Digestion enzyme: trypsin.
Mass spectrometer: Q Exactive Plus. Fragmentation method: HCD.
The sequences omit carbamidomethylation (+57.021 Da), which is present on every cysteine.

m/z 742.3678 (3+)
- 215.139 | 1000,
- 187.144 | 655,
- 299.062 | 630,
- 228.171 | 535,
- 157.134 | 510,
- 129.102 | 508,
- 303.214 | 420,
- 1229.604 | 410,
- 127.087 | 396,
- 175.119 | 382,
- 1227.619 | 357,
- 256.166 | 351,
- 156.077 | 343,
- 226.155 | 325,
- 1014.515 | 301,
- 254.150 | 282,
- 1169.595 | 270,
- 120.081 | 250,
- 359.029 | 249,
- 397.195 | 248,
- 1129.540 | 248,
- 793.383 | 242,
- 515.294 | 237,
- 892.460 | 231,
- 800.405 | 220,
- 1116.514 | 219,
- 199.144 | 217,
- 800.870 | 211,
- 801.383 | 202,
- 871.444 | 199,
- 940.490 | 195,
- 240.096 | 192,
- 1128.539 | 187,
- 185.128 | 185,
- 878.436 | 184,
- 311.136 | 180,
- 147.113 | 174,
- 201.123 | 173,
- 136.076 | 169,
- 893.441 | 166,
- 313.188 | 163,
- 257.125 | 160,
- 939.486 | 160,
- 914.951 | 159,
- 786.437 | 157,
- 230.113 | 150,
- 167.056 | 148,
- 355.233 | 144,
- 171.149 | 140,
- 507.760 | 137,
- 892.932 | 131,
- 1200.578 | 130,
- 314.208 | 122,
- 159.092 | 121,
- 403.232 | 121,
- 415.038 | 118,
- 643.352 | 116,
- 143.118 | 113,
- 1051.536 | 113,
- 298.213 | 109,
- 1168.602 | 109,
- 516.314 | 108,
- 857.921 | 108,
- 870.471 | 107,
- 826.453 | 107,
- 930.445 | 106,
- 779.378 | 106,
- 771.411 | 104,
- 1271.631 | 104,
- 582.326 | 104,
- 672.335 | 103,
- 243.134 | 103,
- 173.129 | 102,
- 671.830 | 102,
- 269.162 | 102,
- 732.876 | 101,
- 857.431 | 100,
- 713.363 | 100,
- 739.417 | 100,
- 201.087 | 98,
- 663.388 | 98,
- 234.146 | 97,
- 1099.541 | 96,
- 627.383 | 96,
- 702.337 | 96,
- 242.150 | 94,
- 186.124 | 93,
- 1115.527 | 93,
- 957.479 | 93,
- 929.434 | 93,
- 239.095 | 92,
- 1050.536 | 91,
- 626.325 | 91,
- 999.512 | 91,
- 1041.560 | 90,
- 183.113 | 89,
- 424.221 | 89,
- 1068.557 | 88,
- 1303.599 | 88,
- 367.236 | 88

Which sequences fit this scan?
AIQQAIEEAAADGWQQPDKR
Estimated probability: 99%

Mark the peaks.
mz,ion
157.134,a2
159.092,imm. W
175.119,y1
185.128,b2
303.214,y2
313.188,b3
424.221,b4-17
507.760,y8^2
515.294,y4
626.325,y5-17
643.352,y5
671.830,y12^2
672.335,y12^2 M+1
771.411,y6
800.870,y14^2
892.932,y16^2
893.441,y16^2 M+1
939.486,y7-18
1014.515,y8
1129.540,y9
1200.578,y10

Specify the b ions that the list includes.
b2 and b3.

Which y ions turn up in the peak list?
y1, y2, y4, y5, y6, y8, y9, y10, y12, y14 and y16.